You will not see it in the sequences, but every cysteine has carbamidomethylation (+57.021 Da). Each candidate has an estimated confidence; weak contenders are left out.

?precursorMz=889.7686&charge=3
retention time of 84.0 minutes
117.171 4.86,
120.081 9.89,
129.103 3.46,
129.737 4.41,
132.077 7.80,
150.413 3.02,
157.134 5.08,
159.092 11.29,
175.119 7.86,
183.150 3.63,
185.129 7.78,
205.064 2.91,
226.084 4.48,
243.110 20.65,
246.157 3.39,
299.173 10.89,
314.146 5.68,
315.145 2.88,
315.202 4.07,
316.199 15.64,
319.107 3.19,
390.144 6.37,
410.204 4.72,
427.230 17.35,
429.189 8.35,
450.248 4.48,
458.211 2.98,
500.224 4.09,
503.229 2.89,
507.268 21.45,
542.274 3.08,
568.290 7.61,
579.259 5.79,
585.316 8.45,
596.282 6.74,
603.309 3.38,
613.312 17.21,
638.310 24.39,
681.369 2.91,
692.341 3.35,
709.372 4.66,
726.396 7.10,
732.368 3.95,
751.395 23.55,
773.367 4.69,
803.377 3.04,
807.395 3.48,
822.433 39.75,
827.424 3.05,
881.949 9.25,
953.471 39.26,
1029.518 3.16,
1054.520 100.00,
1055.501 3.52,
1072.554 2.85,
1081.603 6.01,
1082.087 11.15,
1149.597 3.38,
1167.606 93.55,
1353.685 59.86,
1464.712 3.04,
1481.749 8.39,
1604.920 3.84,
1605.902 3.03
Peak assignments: none
Possible sequences: none found

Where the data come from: The biological material was derived from Arabidopsis thaliana. Recorded for this sample: strain: Col-0; genotype: wild type; treatment: 15N metabolic labelling. Protease: trypsin. Spectra were recorded on Orbitrap Exploris 240 using HCD fragmentation.